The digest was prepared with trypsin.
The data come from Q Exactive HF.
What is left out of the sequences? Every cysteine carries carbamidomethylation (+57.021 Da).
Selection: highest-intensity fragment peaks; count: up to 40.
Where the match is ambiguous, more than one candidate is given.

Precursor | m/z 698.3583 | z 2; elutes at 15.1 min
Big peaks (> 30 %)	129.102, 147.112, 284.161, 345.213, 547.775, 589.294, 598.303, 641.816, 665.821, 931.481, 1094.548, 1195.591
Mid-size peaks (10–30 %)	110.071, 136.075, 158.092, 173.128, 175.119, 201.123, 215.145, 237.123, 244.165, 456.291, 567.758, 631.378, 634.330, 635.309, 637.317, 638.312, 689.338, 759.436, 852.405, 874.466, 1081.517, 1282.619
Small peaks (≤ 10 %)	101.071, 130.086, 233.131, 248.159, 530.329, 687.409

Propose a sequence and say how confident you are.
#1 ISTYGDQTGKPTK 0.99

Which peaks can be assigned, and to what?
931.481 [y9], 345.213 [y3], 129.102 [y1-H2O], 641.816 [y12²⁺], 1094.548 [y10], 598.303 [y11²⁺], 284.161 [b3-H2O], 147.112 [y1], 589.294 [y11-H2O²⁺], 1195.591 [y11], 547.775 [y10²⁺], 136.075 [imm. Y], 1282.619 [y12], 201.123 [b2], 173.128 [a2], 631.378 [y6], 759.436 [y7], 874.466 [y8], 101.071 [imm. Q], 130.086 [y1-NH3], 248.159 [y2], 530.329 [y5]

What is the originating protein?
Uncharacterized protein (A0A7M7QIN9), residues 641 to 653 (other genes whose proteins hold it: 2).